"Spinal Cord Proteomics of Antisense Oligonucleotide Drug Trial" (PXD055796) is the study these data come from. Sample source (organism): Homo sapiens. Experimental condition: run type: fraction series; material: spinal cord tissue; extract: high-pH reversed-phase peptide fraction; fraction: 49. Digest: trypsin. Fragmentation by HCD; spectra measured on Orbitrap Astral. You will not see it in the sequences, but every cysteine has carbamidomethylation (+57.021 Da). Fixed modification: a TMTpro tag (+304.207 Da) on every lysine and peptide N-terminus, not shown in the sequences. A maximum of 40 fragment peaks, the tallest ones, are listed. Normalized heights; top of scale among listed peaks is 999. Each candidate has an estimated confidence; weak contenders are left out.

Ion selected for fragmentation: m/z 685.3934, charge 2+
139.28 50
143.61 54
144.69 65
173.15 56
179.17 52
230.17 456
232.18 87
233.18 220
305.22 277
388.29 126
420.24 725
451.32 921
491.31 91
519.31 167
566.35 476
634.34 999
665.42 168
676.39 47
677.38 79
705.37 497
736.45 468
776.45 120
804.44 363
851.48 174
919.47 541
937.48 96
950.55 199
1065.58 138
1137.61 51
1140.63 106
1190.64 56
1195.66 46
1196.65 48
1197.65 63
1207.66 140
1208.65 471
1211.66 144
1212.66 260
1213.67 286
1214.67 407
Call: DVDAVDK
Assignment confidence: 99%
Mods: only the fixed ones; Theoretical neutral mass: 1368.7746 Da; Cleavages seen: 6 of 6; Source protein: Protein S100-A1 (S100A1, P23297); Taxon: Homo sapiens; Residues the ladder does not order: none
Peak assignments: 451.32 [y1] | 566.35 [y2] | 665.42 [y3] | 736.45 [y4] | 851.48 [y5] | 950.55 [y6] | 420.24 [b1] | 519.31 [b2] | 634.34 [b3] | 705.37 [b4] | 804.44 [b5] | 919.47 [b6] | 491.31 [a2] | 677.38 [a4] | 776.45 [a5] | 676.39 [precursor-H2O++] | 305.22 [tag ion]